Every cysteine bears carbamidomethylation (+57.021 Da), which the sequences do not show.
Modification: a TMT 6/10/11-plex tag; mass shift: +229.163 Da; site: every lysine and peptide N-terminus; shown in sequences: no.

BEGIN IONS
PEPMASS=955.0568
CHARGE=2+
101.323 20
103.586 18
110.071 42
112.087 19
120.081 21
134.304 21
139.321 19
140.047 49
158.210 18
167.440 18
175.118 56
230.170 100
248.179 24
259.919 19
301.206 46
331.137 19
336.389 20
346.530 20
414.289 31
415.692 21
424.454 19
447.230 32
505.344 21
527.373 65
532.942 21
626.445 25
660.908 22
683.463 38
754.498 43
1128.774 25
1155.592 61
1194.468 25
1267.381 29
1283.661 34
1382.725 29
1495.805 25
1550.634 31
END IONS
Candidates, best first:
* ALLVGAPVIGLNDSGGAR | highly likely
Modifications: only the fixed ones
Formula: C81[13C]4H146N23[15N]O25
Calculated mass: 1908.0996 Da
Intensity explained: 53%
Cleavages seen: 8 of 17
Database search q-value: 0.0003
Neutral mass: 1908.099 Da
Residues whose order the peaks leave open: P7-D13, S14-A17
Peaks accounted for:
ion	m/z
y1	175.118
y5	447.230
y12	1155.592
y14	1283.661
y15	1382.725
y16	1495.805
b1	301.206
b2	414.289
b3	527.373
b4	626.445
b5	683.463
b6	754.498
imm. R-NH3	112.087
whole tag	230.170

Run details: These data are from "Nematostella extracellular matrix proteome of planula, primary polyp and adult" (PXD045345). Organism(s): Nematostella vectensis. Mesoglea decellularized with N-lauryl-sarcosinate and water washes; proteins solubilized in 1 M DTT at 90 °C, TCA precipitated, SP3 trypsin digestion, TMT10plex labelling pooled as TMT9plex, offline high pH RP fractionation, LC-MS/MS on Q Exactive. Protease: trypsin. Recorded on Q Exactive.